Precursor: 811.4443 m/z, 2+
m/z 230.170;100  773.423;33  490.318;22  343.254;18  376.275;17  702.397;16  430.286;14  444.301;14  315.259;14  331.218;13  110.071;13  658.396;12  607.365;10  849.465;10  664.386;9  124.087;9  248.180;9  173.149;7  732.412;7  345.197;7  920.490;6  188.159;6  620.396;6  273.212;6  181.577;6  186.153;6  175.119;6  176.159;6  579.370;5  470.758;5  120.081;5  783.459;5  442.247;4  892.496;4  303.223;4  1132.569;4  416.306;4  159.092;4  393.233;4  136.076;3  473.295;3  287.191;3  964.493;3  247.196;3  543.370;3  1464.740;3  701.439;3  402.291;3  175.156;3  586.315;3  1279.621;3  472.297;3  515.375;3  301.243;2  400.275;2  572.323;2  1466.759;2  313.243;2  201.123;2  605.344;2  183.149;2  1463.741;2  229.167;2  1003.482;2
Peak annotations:
376.275 → y1 +K[+229.1629]
490.318 → y2 +N
605.344 → y3 +D
702.397 → y4 +P
849.465 → y5 +F
964.493 → y6 +D
343.254 → b1 +[+229.1629]-L
430.286 → b2 +S
543.370 → b3 +L
658.396 → b4 +D
773.423 → b5 +D
920.490 → b6 +F
1132.569 → b8 +PD
473.295 → y2-NH3
315.259 → a1
402.291 → a2
515.375 → a3
892.496 → a6
120.081 → Imm-F
230.170 → whole tag
Best candidate: [+229.1629]-LSLDDFPDNK[+229.1629] (confidence 99%)
Modified residues: a TMT 6/10/11-plex tag on the N-terminus and a TMT 6/10/11-plex tag on K10; Theoretical neutral mass: 1620.8765 Da; Bond coverage: 9 of 9; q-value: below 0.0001; Protein match: Protein TANC1 (Tanc1, Q0VGY8); Protein's organism: Mus musculus; Residues the ladder does not order: none

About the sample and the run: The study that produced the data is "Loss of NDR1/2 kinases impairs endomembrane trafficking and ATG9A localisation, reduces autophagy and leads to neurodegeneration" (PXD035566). Species sampled: Mus musculus. Conditions of this sample: strain: C57BL/6J background; material: hippocampus; time: postnatal day 20; extract: total proteome (phospho-enrichment flow-through), high-pH reversed-phase fraction; tmt mix: 5 control and 5 Ndr1/2 double knockout hippocampi; fraction: high-pH fraction 4. The enzyme used for digestion was trypsin. Fragmentation was carried out by HCD, with Orbitrap Eclipse as the instrument.